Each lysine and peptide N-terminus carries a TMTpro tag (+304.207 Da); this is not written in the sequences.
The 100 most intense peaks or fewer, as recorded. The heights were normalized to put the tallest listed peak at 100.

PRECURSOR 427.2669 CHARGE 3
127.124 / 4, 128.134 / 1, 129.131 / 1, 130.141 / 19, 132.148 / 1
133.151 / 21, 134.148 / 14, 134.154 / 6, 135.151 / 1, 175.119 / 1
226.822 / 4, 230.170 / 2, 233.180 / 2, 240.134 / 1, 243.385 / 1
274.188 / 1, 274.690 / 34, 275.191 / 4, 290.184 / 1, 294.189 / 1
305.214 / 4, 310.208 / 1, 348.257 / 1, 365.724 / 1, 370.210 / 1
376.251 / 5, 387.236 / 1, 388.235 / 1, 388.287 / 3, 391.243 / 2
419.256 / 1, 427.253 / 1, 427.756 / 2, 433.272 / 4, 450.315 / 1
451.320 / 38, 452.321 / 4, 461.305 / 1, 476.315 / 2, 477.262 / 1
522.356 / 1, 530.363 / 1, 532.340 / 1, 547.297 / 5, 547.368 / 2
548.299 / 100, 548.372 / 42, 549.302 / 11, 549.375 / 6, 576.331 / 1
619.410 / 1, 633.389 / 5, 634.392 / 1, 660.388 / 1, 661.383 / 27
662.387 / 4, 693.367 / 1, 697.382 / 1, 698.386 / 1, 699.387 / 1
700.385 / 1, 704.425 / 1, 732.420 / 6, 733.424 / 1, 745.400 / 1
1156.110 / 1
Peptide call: AGDIAPK - 0.98
Mods: only the fixed ones | Elemental formula: C45[13C]14H100N10[15N]4O16 | Precursor mass error: -0.3 ppm | Share of listed intensity explained: 90% | Bonds covered: 6 of 6 | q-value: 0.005 | Observed mass: 1278.779 Da | Residues whose order the peaks leave open: none
Peak identities: 127.124 = tag reporter; 128.134 = tag reporter; 129.131 = tag reporter; 130.141 = tag reporter; 132.148 = tag reporter; 133.151 = tag reporter; 134.148 = tag reporter; 134.154 = tag reporter; 135.151 = tag reporter; 274.690 = y2^2; 275.191 = y2^2 13C; 305.214 = cleaved tag; 310.208 = y3^2; 348.257 = a1; 376.251 = b1; 433.272 = b2; 451.320 = y1; 452.321 = y1 13C; 530.363 = y2-H2O; 548.299 = b3; 548.372 = y2; 549.302 = b3 13C; 549.375 = y2 13C; 619.410 = y3; 633.389 = a4; 634.392 = a4 13C; 661.383 = b4; 662.387 = b4 13C; 704.425 = a5; 732.420 = b5; 733.424 = b5 13C

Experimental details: The digestion used trypsin. The measurements were made on Orbitrap Fusion Lumos.